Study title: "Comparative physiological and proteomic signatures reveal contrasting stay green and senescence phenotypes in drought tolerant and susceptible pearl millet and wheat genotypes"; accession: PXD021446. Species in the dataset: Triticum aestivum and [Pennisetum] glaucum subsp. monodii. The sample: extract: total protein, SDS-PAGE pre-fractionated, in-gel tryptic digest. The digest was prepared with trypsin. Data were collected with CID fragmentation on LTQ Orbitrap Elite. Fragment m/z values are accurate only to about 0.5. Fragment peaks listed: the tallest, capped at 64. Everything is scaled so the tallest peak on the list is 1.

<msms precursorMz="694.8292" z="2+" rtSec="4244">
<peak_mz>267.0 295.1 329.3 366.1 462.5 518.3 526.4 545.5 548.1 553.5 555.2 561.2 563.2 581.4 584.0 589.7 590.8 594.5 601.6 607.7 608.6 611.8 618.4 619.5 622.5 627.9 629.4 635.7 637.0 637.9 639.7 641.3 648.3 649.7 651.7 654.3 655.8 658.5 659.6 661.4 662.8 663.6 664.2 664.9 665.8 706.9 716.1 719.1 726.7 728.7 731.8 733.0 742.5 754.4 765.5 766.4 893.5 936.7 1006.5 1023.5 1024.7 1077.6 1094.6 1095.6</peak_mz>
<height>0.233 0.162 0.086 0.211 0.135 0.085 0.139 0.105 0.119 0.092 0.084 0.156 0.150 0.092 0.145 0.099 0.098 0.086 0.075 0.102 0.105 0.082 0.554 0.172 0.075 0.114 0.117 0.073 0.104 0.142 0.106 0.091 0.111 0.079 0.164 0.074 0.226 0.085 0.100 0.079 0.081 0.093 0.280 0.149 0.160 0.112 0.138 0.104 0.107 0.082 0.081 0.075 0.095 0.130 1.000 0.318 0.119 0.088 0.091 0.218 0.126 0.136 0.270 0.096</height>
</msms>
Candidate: MYASK(carb)FGVDEAK
Est. probability: 0.85
Alternative assignments: none close
Chemical formula: C61H93N15O20S; Calculated mass: 1387.6442 Da; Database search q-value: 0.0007
Ions assigned:
561.2 → y5
618.4 → y6
765.5 → y7
936.7 → y8
1023.5 → y9
1094.6 → y10
548.1 → y10++
629.4 → y11++
295.1 → b2
366.1 → b3
754.4 → b6-NH3
267.0 → a2
619.5 → y6 isotope
766.4 → y7 isotope
1024.7 → y9 isotope
1095.6 → y10 isotope